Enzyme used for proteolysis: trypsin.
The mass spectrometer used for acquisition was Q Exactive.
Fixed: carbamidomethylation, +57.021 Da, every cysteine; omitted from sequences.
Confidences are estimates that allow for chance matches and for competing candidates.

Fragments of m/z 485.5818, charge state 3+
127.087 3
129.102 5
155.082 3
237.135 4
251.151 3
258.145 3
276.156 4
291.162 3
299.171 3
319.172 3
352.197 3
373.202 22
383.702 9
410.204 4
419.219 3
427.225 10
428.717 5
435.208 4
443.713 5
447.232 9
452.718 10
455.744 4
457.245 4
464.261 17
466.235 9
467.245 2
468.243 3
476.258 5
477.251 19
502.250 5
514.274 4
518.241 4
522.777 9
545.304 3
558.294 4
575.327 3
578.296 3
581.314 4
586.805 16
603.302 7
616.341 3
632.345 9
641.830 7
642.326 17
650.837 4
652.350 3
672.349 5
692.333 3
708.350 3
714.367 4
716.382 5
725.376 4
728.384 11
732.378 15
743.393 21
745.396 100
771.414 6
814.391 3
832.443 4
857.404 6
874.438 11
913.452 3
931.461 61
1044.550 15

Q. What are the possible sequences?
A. GPQGALGEP(ox)GKQGSR (high, 90%)

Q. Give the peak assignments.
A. {"745.396": "y7", "931.461": "y9", "373.202": "y7^2+", "642.326": "y13-NH3^2+", "586.805": "y12^2+", "1044.550": "y10", "874.438": "y8", "522.777": "y10^2+", "466.235": "y9^2+", "447.232": "y4", "632.345": "y6", "641.830": "y13-H2O^2+", "857.404": "y8-NH3", "428.717": "y8-H2O^2+", "558.294": "y11^2+", "650.837": "y13^2+", "299.171": "internal-P(ox)GK", "578.296": "y12-NH3^2+", "692.333": "b8-H2O", "913.452": "y9-H2O", "575.327": "y5", "127.087": "a2", "155.082": "b2", "319.172": "y3"}

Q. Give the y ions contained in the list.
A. y3, y4, y5, y6, y7, y8, y9, y10, y11, y12 and y13.